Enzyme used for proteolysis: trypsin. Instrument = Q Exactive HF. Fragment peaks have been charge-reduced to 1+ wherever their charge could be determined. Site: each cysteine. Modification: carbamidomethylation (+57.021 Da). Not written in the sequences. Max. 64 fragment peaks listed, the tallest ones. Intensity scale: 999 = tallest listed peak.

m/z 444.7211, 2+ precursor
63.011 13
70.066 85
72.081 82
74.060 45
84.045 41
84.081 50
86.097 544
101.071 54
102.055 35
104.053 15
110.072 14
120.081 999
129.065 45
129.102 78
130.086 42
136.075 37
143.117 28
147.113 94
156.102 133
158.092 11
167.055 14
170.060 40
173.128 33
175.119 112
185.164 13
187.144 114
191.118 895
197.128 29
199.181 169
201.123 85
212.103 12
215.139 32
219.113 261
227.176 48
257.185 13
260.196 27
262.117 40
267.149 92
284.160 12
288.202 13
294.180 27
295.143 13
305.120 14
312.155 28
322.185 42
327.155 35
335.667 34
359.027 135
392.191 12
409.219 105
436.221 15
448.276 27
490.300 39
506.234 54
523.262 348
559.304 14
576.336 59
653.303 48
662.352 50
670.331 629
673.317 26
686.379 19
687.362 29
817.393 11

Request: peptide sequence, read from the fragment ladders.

The precursor at m/z 444.7211 with charge 2+ has a neutral mass of 887.428 Da.

y ladder from the C-terminus, baseline water + proton = 19.018:
y1 175.119: +156.101 = R
y2 322.185: +147.066 = F
y3 409.219: +87.034 = S
y4 523.262: +114.043 = N
y5 670.331: +147.069 = F
y6 817.393: +147.062 = F
MH+ - last y ion: 71.04 = A

Record: peptide AFFNSFR, matched; mass 887.429 Da, calculated.

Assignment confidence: 0.99
Peak identities:
  120.081 imm(F)
  158.092 y1-NH3
  175.119 y1
  191.118 a2
  219.113 b2
  262.117 int. FN
  267.149 int. FF-CO
  295.143 int. FF
  322.185 y2
  327.155 y5-NH3++
  335.667 y5++
  392.191 y3-NH3
  409.219 y3
  506.234 y4-NH3
  523.262 y4
  653.303 y5-NH3
  670.331 y5
  817.393 y6